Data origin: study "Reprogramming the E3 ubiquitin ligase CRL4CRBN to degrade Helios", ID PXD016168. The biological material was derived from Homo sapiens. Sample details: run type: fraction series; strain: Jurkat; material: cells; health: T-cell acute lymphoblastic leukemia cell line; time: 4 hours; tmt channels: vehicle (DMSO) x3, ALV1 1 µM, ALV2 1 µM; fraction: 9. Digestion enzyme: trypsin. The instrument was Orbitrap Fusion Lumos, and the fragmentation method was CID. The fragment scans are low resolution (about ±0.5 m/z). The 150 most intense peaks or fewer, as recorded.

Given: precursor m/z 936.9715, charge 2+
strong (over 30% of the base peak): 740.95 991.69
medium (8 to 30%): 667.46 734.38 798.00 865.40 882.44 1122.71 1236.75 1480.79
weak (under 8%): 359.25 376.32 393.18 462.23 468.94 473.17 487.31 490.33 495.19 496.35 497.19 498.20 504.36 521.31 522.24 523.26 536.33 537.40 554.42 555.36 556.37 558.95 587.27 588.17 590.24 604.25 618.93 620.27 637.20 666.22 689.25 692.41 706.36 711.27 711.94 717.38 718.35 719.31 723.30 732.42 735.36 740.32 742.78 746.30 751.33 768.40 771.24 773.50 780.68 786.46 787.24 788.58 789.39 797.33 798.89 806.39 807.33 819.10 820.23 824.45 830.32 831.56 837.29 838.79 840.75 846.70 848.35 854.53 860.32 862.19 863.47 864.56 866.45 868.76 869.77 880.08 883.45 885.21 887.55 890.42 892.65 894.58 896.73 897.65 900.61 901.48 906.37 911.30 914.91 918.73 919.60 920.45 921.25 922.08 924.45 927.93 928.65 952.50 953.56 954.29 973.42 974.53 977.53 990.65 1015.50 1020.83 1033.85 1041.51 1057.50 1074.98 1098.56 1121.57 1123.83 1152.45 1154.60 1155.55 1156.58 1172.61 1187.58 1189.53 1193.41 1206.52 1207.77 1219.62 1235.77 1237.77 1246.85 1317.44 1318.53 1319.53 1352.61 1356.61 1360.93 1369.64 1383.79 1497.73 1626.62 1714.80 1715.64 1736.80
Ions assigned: 359.25 y1-NH3, 376.32 y1, 490.33 b4, 504.36 y2, 620.27 b5-NH3, 637.20 b5, 667.46 y3, 734.38 b6-NH3, 735.36 b6-NH3 isotope, 740.95 y10 2+, 751.33 b6, 780.68 y4, 798.00 y11 2+, 864.56 b7-H2O, 865.40 b7-NH3, 866.45 b7-NH3 isotope, 882.44 b7, 883.45 b7 isotope, 894.58 y5, 991.69 y6, 1122.71 y7, 1123.83 y7 isotope, 1189.53 b10-NH3, 1206.52 b10, 1236.75 y8, 1237.77 y8 isotope, 1369.64 b11, 1383.79 y9, 1480.79 y10, 1497.73 b12
Matches:
#1 FMNPFNMPNLYQK(tmt), 0.99
Modifications: a TMT 6/10/11-plex tag on K13
Chemical formula: C84[13C]4H130N19[15N]O21S2
Monoisotopic mass: 1871.9265 Da
Matched intensity: 65%
Bond coverage: 11 of 12
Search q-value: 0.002
From protein: Stress-induced-phosphoprotein 1 (STIP1, P31948)
Location: 124-136
Taxon: Homo sapiens
Residues whose order the peaks leave open: F1-M2